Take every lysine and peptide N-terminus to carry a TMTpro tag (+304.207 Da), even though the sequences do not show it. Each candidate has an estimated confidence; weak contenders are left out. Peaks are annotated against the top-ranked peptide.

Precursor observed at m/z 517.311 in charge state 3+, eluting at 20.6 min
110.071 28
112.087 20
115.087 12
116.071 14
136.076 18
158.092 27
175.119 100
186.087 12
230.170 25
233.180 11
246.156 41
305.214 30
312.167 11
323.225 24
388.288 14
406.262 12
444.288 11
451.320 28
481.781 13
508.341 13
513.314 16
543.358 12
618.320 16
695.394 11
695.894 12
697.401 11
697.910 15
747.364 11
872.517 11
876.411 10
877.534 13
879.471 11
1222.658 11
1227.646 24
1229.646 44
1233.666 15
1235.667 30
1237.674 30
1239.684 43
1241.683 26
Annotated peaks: 175.119 y1+ +R; 406.262 b1+ +T; 158.092 y1-NH3+; 877.534 y5-NH3+; 112.087 immonium R-NH3; 136.076 immonium Y; 305.214 tag ion
Top hit: TYSSSLKR
Reliability: 90%
Could also be: none found
Molecular formula: C56[13C]14H118N14[15N]4O20
Matched intensity: 26%
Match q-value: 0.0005
Source protein: Ladinin-1 (LAD1, O00515)
Residues: 361-368
Protein's organism: Homo sapiens
Measured neutral mass: 1548.911 Da

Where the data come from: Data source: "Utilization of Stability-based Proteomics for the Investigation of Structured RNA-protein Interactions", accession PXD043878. The analysed material came from Homo sapiens. The protease used was trypsin. The mass spectrometer used was Orbitrap Exploris 480, with HCD as the fragmentation method.